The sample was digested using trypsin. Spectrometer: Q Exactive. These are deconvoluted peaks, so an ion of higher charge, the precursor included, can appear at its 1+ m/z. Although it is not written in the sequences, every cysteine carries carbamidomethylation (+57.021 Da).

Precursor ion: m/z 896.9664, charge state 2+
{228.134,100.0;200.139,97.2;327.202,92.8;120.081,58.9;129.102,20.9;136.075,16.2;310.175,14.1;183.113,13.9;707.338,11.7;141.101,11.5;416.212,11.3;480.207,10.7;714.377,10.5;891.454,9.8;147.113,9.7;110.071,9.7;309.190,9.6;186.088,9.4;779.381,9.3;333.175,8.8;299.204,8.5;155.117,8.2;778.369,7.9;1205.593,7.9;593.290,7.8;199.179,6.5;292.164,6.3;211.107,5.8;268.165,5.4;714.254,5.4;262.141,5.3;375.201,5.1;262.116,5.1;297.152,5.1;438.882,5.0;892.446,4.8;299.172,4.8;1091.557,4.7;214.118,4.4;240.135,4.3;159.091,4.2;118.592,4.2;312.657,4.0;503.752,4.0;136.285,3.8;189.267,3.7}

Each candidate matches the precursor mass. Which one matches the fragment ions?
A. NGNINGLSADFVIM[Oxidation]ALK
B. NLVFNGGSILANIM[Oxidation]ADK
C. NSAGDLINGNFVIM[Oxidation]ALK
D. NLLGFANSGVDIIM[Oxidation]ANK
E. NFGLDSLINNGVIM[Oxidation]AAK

Answer: B (NLVFNGGSILANIM[Oxidation]ADK). In terms of matched b and y ions, the counts are 1 for A, 11 for B, 1 for C, 2 for D and 2 for E.

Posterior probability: 0.99
Peak annotations: 147.113 = y1 | 262.141 = y2 | 333.175 = y3 | 480.207 = y4 | 593.290 = y5 | 707.338 = y6 | 778.369 = y7 | 891.454 = y8 | 1091.557 = y10 | 228.134 = b2 | 327.202 = b3 | 129.102 = y1-H2O | 416.212 = y4-CH4SO | 714.377 = y7-CH4SO | 211.107 = b2-NH3 | 309.190 = b3-H2O | 310.175 = b3-NH3 | 200.139 = a2 | 299.204 = a3 | 186.088 = int AN | 262.116 = int FN | 299.172 = int LAN | 120.081 = Imm-F